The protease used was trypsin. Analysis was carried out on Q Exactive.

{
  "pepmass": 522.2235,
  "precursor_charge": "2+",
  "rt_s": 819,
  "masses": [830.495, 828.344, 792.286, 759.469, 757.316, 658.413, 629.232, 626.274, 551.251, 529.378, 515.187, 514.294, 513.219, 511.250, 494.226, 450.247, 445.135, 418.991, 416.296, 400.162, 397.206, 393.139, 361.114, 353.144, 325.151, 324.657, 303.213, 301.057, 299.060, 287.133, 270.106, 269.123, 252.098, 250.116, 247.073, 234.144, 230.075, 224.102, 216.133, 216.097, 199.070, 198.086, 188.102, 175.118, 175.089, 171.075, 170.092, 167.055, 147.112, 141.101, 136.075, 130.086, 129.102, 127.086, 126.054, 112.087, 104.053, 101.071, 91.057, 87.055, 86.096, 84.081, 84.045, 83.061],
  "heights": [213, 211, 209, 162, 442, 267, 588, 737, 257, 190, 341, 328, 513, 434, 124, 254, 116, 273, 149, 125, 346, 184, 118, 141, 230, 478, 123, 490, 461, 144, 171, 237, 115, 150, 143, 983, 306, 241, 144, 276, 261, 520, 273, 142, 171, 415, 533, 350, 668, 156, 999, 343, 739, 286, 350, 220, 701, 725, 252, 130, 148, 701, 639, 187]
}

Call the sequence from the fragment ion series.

Precursor record: m/z 522.2235 | charge 2+ | neutral mass 1042.432 Da.

Reading the y ions from the C-terminus, with water plus a proton (19.018) as the start:
y1 147.112: +128.094 = K
y2 234.144: +87.032 = S
y3 397.206: +163.062 = Y
y4 511.250: +114.044 = N
y5 626.274: +115.024 = D
y6 757.316: +131.042 = M
y7 828.344: +71.028 = A
Gap from the last y ion to MH+: 215.10 = a gap consistent with N + T, or Q + S

The b ions, taken from the N-terminus, build up from a proton (1.007):
b2 216.097: +215.090 = a gap consistent with N + T, or Q + S
b3 287.133: +71.036 = A

Partial sequence: {215.090}AMDNYSK.

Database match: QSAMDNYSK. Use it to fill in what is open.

215.090 Da is QS, whose residues add up to 215.091.
The peptide's calculated mass is 1042.439 Da.

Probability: 99%
Assignments:
immonium Q-17: 84.05
immonium K-17: 84.08
immonium N: 87.06
a1: 101.07
immonium M: 104.05
y1-18: 129.10
y1-17: 130.09
immonium Y: 136.08
y1: 147.11
a2: 188.10
b2-18: 198.09
b2-17: 199.07
b2: 216.10
y2-18: 216.13
int DN: 230.08
y2: 234.14
int MD: 247.07
b3-18: 269.12
b3-17: 270.11
b3: 287.13
int MDN: 361.11
int DNY: 393.14
y3: 397.21
b4-18: 400.16
y4-17: 494.23
y4: 511.25
precursor-18^2+: 513.22
b5-18: 515.19
y5: 626.27
b6-18: 629.23
y6: 757.32
b7-18: 792.29
y7: 828.34